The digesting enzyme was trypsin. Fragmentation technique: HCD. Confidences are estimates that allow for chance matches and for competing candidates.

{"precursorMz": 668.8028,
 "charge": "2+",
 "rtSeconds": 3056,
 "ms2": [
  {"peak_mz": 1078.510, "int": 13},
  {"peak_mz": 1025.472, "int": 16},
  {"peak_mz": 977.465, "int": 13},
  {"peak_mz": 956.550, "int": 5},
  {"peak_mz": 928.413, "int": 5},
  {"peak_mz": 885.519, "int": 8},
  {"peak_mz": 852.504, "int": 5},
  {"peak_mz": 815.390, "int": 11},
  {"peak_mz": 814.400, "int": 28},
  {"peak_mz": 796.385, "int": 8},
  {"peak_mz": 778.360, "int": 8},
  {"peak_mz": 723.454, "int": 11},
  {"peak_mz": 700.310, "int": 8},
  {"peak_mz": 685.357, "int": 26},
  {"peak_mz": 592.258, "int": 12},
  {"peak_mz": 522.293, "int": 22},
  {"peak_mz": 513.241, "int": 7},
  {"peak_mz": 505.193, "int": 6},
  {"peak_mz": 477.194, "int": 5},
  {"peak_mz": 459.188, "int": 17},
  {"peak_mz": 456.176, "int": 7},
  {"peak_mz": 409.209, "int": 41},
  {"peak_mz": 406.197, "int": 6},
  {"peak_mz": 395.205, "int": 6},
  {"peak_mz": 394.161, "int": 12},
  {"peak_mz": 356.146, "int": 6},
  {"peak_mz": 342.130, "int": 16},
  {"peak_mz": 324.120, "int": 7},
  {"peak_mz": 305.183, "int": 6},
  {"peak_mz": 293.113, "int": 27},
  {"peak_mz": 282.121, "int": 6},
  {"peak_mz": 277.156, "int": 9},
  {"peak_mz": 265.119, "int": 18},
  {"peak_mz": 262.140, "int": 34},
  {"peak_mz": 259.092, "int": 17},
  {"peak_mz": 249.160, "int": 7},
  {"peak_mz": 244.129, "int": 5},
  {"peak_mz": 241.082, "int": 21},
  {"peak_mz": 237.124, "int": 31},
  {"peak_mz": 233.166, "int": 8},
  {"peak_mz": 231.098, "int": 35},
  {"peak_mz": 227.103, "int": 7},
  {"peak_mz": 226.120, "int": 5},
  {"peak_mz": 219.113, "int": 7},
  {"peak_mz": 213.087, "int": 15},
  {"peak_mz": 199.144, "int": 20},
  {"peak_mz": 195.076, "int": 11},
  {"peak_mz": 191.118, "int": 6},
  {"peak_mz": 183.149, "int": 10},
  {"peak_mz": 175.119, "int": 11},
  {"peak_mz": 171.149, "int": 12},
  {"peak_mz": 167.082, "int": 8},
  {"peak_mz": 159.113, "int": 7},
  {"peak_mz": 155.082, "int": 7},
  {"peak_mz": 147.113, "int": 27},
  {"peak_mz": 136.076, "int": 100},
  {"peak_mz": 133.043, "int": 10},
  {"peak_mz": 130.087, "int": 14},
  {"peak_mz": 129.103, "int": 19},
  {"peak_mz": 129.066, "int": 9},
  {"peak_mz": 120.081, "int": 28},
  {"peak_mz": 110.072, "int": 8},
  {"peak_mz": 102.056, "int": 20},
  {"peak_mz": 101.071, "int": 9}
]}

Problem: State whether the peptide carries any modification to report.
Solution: None to report.

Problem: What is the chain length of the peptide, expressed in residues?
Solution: 10 residues.

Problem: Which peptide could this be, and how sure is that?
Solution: EETYEYLFDK
Posterior probability: 99%

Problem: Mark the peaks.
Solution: 102.056 is a_1+, 120.081 is immonium F, 129.103 is y_1-H2O+, 130.087 is y_1-NH3+, 136.076 is immonium Y, 147.113 is y_1+, 231.098 is a_2+, 237.124 is int. TY-CO, 241.082 is b_2-H2O+, 244.129 is y_2-H2O+, 249.160 is int. YL-CO, 259.092 is b_2+, 262.140 is y_2+, 265.119 is int. TY, 277.156 is int. YL, 293.113 is int. YE, 342.130 is b_3-H2O+, 394.161 is int. ETY, 406.197 is int. EYL, 409.209 is y_3+, 456.176 is int. YEY, 505.193 is b_4-H2O+, 522.293 is y_4+, 685.357 is y_5+, 796.385 is y_6-H2O+, 814.400 is y_6+, 977.465 is y_7+, 1078.510 is y_8+